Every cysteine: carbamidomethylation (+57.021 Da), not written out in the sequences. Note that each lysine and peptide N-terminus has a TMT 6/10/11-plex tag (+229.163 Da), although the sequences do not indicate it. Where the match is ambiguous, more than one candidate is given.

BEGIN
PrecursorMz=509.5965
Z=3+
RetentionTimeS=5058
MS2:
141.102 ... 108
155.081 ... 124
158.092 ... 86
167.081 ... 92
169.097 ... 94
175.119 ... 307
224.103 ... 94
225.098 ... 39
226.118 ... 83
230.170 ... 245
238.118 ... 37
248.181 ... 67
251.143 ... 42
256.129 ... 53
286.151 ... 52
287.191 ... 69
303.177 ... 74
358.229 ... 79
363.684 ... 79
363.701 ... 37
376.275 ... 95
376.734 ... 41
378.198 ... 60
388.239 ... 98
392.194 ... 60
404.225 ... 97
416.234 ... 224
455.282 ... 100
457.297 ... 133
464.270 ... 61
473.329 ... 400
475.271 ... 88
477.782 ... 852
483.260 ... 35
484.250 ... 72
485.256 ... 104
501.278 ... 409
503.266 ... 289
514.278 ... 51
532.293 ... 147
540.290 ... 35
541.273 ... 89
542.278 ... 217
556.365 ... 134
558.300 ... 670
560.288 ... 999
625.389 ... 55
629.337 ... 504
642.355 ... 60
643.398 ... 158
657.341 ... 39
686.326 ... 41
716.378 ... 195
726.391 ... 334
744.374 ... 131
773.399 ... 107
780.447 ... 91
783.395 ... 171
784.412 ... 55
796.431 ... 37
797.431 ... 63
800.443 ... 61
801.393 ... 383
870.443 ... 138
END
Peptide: GESGPSGPAGPTGAR, probability 99%
Modifications: only the fixed ones; Elemental formula: C60[13C]4H104N19[15N]O23; Share of listed intensity explained: 68%; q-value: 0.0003; Taxon: Homo sapiens; Precursor neutral mass: 1525.768 Da; Residues whose order the peaks leave open: G13-A14
Assigned peaks:
* 141.102 = internal PA-28
* 155.081 = internal GP
* 158.092 = y(1)-17
* 169.097 = internal PA
* 175.119 = y(1)
* 226.118 = internal GPA
* 230.170 = tag ion
* 238.118 = internal GPT-18
* 251.143 = y(5)^2+
* 256.129 = internal GPT
* 286.151 = y(3)-17
* 287.191 = b(1)
* 303.177 = y(3)
* 363.701 = y(8)^2+
* 388.239 = a(2)
* 404.225 = y(4)
* 416.234 = b(2)
* 475.271 = a(3)
* 484.250 = y(11)^2+
* 485.256 = b(3)-18
* 501.278 = y(5)
* 503.266 = b(3)
* 532.293 = a(4)
* 540.290 = y(6)-18
* 541.273 = y(6)-17
* 542.278 = b(4)-18
* 558.300 = y(6)
* 560.288 = b(4)
* 629.337 = y(7)
* 657.341 = b(5)
* 716.378 = a(6)
* 726.391 = y(8)
* 744.374 = b(6)
* 773.399 = a(7)
* 801.393 = b(7)
* 870.443 = y(10)

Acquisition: Sample source (organism): Homo sapiens. Recorded for this sample: material: lung tissue; clinical group: never-smoker lung adenocarcinoma without EGFR or ALK alteration; extract: tryptic peptides, high-pH reversed-phase fraction, global proteome; fraction: 14. For digestion, trypsin was used. Acquisition details: instrument Q Exactive, fragmentation HCD.